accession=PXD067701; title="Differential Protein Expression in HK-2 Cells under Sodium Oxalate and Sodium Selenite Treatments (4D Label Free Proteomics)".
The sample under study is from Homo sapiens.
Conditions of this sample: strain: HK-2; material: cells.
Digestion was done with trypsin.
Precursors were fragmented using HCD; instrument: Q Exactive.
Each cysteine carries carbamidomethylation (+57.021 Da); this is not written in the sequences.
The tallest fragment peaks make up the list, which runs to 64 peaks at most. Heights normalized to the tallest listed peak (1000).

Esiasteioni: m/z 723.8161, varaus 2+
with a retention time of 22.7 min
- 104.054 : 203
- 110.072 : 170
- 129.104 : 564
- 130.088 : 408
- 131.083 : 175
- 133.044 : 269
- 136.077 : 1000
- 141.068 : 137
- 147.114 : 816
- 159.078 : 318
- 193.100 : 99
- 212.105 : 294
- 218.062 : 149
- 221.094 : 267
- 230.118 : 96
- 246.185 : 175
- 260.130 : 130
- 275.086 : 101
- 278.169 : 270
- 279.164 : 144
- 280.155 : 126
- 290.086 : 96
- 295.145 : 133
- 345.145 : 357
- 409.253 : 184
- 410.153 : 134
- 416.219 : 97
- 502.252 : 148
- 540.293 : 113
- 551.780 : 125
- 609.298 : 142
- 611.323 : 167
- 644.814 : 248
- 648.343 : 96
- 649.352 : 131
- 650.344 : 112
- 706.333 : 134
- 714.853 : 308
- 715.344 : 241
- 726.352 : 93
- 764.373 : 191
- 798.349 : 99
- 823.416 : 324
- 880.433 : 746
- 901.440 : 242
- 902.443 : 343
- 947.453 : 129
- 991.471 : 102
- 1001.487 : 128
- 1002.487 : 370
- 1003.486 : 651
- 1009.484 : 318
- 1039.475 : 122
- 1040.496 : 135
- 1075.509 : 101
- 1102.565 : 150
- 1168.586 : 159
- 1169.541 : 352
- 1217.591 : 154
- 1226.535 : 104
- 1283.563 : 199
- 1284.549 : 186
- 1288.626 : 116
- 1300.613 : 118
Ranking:
- YGGCEGPDAMYVK (99%)
Molecular formula: C62H91N15O21S2
Calculated mass: 1445.5955 Da
Explained intensity: 43%
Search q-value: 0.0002
Protein: Elongin-C (ELOC, Q15369)
Position in protein: 8-20
Observed mass: 1445.618 Da
Annotation:
- Y immonium, 136.08
- y1, 147.11
- y8, 880.43
- y1-H2O, 129.10
- y1-NH3, 130.09
- y7, 823.42
- y9, 1009.48
- C(cam) immonium, 133.04
- b2, 221.09
- M immonium, 104.05
- y12, 1283.56
- y3, 409.25
- y2, 246.19
- y5, 611.32
- y4, 540.29
- y11, 1226.54
- y9-H2O, 991.47
- int(GGC), 275.09
- a2, 193.10
- y6, 726.35